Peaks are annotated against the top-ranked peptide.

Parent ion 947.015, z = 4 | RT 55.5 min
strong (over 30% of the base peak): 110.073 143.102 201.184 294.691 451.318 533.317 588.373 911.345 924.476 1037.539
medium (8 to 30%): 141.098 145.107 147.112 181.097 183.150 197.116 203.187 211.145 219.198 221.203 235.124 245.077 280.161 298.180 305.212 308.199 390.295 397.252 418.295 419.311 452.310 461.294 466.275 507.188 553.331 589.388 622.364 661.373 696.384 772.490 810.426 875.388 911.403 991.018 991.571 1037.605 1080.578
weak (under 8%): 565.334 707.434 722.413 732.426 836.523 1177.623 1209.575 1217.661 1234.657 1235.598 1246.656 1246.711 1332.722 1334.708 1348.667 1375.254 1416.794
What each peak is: 110.07 = imm. H, 183.15 = internal IP-CO, 211.15 = internal IP, 245.08 = internal ED, 294.69 = y2++, 305.21 = cleaved tag, 390.30 = a1, 418.30 = b1, 451.32 = y1, 533.32 = b2, 565.33 = internal PPIGTV, 588.37 = y2, 696.38 = b3, 772.49 = y4, 810.43 = b4, 924.48 = b5, 991.02 = b15-H2O++, 1037.54 = b6, 1217.66 = b8-H2O, 1246.66 = y8, 1334.71 = b9
Plausible peptides: {"(itraq8)-LDYNNIPTVVFSHPPIGTVGLTEDEAIHK(itraq8)": "strong"}
Modified residues: an iTRAQ 8-plex tag on the N-terminus and an iTRAQ 8-plex tag on K29
Formula: C158[13C]14H270N42[15N]2O51
Bonds covered: 11 of 28
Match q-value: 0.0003
Protein match: Glutathione reductase, mitochondrial (GSR, P00390)
Species: Homo sapiens

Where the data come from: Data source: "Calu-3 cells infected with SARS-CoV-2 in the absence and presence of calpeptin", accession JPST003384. The biological source of the sample is Homo sapiens. The sample: strain: Calu-3; material: cells. Enzymatic digestion was performed using trypsin. The mass spectrometer used for acquisition was TripleTOF 5600.